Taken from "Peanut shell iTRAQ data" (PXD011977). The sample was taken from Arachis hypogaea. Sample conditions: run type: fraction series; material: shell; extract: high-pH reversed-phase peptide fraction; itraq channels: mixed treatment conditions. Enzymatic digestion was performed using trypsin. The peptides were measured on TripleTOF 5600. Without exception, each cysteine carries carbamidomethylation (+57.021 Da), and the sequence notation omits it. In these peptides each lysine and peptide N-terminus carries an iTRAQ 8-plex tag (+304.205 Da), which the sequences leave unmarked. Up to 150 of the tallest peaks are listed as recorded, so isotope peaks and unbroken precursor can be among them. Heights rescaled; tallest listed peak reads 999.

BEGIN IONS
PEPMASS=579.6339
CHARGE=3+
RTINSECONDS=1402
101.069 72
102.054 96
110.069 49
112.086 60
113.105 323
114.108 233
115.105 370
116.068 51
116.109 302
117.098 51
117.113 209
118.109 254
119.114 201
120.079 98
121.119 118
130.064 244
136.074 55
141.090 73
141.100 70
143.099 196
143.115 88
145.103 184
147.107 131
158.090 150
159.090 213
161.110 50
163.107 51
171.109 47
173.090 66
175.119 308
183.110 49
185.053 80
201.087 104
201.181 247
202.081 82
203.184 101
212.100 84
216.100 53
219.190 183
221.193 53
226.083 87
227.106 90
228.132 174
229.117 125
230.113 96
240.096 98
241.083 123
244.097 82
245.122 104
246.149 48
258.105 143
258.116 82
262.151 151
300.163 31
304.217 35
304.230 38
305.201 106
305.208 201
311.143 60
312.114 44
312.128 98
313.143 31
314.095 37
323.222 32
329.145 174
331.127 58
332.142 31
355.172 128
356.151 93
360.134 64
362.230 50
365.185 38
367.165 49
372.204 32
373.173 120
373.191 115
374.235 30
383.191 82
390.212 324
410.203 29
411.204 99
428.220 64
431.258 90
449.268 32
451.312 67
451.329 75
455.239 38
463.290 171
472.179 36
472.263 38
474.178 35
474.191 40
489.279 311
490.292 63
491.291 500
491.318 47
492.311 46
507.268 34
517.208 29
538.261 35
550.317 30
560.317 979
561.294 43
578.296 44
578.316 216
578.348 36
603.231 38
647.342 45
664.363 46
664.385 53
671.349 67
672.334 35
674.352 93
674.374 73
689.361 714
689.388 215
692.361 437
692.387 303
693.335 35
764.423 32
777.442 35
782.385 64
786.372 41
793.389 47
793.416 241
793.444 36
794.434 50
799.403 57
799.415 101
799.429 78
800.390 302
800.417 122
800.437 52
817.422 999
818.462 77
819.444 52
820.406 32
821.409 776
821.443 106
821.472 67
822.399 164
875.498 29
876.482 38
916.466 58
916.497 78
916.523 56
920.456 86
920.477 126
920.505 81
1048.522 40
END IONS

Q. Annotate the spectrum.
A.
- 817.422: y7
- 560.317: y5
- 821.409: b4
- 689.361: y6
- 491.291: b1
- 692.361: b3
- 115.105: reporter ion
- 390.212: y3
- 113.105: reporter ion
- 489.279: y4
- 175.119: y1
- 800.390: y7-NH3
- 116.109: reporter ion
- 118.109: reporter ion
- 793.416: a4
- 114.108: reporter ion
- 159.090: immonium W
- 117.113: reporter ion
- 119.114: reporter ion
- 329.145: internal-QEA
- 463.290: a1
- 262.151: y2
- 158.090: y1-NH3
- 920.477: b5
- 229.117: internal-EV
- 121.119: reporter ion
- 245.122: y2-NH3
- 201.087: internal-EA
- 102.054: immonium E
- 674.352: b3-H2O
- 202.081: internal-SN
- 916.497: y8
- 671.349: y6-H2O
- 112.086: immonium R-NH3
- 331.127: internal-SNE
- 799.403: y7-H2O
- 216.100: internal-QS
- 664.363: a3
- 1048.522: b6
- 672.334: y6-NH3
- 372.204: y3-H2O

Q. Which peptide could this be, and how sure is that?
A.
1) WSNEVQEAVQSR (prob. 0.99)